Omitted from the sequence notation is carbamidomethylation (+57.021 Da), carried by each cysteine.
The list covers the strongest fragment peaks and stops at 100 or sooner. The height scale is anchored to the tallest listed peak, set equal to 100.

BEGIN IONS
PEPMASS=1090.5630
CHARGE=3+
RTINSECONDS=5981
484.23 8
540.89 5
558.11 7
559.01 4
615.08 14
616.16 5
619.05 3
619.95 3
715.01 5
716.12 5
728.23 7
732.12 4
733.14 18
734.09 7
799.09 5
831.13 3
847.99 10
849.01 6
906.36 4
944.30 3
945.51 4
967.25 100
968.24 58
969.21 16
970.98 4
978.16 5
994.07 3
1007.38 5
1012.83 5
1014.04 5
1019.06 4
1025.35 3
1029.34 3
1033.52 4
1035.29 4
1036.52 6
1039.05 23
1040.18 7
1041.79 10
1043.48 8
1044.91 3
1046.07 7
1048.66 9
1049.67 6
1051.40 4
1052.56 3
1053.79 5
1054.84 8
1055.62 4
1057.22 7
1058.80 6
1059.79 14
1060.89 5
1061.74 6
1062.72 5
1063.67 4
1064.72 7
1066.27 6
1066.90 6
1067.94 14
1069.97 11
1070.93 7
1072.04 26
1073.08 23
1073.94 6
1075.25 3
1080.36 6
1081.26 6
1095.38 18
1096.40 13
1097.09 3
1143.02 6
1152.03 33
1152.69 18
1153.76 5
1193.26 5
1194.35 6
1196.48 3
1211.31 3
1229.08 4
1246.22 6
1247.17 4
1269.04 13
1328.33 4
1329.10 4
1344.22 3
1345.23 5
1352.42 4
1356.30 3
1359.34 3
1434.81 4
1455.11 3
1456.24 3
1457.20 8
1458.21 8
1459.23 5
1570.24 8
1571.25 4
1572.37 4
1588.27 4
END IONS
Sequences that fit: {"GFSAADAIDPTSILVEDCDVLIPAALGGVINR": "99%"}
Matched intensity: 43%; Bond coverage: 12 of 31; Neutral mass: 3268.667 Da; Order not fixed by the main ion series: G1-I8, P10-I13, E16-V20, P23-A24, G28-R32
Identified fragments: 558.11: y5; 615.08: y6 +G; 728.23: y7 +L; 799.09: y8 +A; 967.25: y10 +PA; 1080.36: y11 +I; 906.36: y17(2+); 1269.04: y24(2+); 733.14: b8; 847.99: b9 +D; 1246.22: b13; 1359.34: b14 +L; 1039.05: b20(2+); 1095.38: b21(2+) +L; 1152.03: b22(2+) +I; 1059.79: y20-H2O(2+); 616.16: y6 M+1; 734.09: b8 M+1; 849.01: b9 M+1; 968.24: y10 M+1; 1247.17: b13 M+1

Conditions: Proteins were proteolysed with trypsin. The experiment used CID for fragmentation. Fragment masses are of low resolution, good to about 0.5 m/z.